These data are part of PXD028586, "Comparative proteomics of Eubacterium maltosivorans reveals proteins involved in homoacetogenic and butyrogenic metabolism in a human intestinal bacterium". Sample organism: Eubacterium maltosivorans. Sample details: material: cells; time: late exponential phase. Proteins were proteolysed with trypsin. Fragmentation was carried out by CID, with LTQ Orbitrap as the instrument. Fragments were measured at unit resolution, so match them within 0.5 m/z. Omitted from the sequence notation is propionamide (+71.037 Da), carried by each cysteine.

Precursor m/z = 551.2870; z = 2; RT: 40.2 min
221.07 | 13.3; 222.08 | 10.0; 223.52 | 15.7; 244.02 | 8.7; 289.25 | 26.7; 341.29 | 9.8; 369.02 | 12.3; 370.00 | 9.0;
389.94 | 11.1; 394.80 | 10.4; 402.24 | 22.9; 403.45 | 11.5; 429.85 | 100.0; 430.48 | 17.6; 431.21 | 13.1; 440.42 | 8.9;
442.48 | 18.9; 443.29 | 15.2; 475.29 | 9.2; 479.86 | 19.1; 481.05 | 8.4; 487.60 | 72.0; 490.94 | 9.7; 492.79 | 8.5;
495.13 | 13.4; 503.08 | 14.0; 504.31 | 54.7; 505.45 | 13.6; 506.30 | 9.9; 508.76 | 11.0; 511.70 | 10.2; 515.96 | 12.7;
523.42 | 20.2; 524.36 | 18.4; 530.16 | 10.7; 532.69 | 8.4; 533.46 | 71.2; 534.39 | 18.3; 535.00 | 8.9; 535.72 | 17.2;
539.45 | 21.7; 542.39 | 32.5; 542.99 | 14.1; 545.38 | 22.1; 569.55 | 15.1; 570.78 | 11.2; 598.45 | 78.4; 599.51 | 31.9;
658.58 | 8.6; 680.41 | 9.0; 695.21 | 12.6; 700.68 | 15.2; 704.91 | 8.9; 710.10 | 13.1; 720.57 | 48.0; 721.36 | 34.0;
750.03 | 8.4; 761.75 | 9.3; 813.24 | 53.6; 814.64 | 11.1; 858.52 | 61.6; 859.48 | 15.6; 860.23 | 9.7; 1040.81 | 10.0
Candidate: AGDPYPVINR
Estimated confidence: 99%
Next best: none found
Modified residues: none; Precursor mass error: -1.8 ppm; Backbone bonds with an ion: 7 of 9; Protein: Peptidase S8/S53 domain-containing protein (CPZ25_018230, A0A4P9CC40); Location: 711-720; Observed mass: 1100.559 Da; Order not fixed by the main ion series: P6-V7, N9-R10
Fragment matches:
221.07 | 13.3 (none); 222.08 | 10.0 (none); 223.52 | 15.7 (none); 244.02 | 8.7 (b3); 289.25 | 26.7 (y2); 341.29 | 9.8 (b4); 369.02 | 12.3 (none); 370.00 | 9.0 (none);
389.94 | 11.1 (none); 394.80 | 10.4 (none); 402.24 | 22.9 (y3); 403.45 | 11.5 (none); 429.85 | 100.0 (y7++); 430.48 | 17.6 (none); 431.21 | 13.1 (none); 440.42 | 8.9 (none);
442.48 | 18.9 (none); 443.29 | 15.2 (none); 475.29 | 9.2 (none); 479.86 | 19.1 (none); 481.05 | 8.4 (none); 487.60 | 72.0 (y8++); 490.94 | 9.7 (none); 492.79 | 8.5 (none);
495.13 | 13.4 (none); 503.08 | 14.0 (none); 504.31 | 54.7 (b5); 505.45 | 13.6 (b5 isotope); 506.30 | 9.9 (none); 508.76 | 11.0 (none); 511.70 | 10.2 (none); 515.96 | 12.7 (y9++);
523.42 | 20.2 (none); 524.36 | 18.4 (none); 530.16 | 10.7 (none); 532.69 | 8.4 (none); 533.46 | 71.2 (none); 534.39 | 18.3 (none); 535.00 | 8.9 (none); 535.72 | 17.2 (none);
539.45 | 21.7 (none); 542.39 | 32.5 (precursor-H2O++); 542.99 | 14.1 (none); 545.38 | 22.1 (none); 569.55 | 15.1 (none); 570.78 | 11.2 (none); 598.45 | 78.4 (y5); 599.51 | 31.9 (y5 isotope);
658.58 | 8.6 (none); 680.41 | 9.0 (none); 695.21 | 12.6 (none); 700.68 | 15.2 (none); 704.91 | 8.9 (none); 710.10 | 13.1 (none); 720.57 | 48.0 (none); 721.36 | 34.0 (none);
750.03 | 8.4 (none); 761.75 | 9.3 (none); 813.24 | 53.6 (none); 814.64 | 11.1 (none); 858.52 | 61.6 (y7); 859.48 | 15.6 (y7 isotope); 860.23 | 9.7 (none); 1040.81 | 10.0 (none)